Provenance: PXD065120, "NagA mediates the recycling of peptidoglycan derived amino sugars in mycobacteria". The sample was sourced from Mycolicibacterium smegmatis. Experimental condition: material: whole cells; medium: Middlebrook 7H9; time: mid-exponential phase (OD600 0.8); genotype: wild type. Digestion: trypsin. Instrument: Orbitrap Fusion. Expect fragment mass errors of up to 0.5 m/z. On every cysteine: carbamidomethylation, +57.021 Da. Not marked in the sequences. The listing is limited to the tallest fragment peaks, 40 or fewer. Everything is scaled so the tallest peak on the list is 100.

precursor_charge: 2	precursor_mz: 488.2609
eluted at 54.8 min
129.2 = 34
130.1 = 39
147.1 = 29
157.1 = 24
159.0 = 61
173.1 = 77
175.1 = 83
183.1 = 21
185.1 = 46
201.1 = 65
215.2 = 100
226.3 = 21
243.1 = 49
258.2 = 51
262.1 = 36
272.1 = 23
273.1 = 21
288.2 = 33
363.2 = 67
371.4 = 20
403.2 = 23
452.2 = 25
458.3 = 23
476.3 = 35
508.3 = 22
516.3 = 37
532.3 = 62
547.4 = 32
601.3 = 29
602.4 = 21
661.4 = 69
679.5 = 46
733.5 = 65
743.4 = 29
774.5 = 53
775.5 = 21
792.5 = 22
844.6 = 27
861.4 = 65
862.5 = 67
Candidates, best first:
* IEWALTDK (99%)
PTMs: none | Elemental formula: C45H70N10O14 | Calculated monoisotopic mass: 974.5073 Da | Precursor error: -0.1 ppm | Bonds covered: 7 of 7 | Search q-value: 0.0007 | Protein's organism: Mycolicibacterium smegmatis | Measured neutral mass: 974.507 Da | Order taken from the database: none
Peak annotations:
| m/z | ion |
|---|---|
| 129.2 | y1-H2O |
| 147.1 | y1 |
| 159.0 | imm(W) |
| 215.2 | a2 |
| 243.1 | b2 |
| 262.1 | y2 |
| 363.2 | y3 |
| 458.3 | y4-H2O |
| 476.3 | y4 |
| 547.4 | y5 |
| 733.5 | y6 |
| 862.5 | y7 |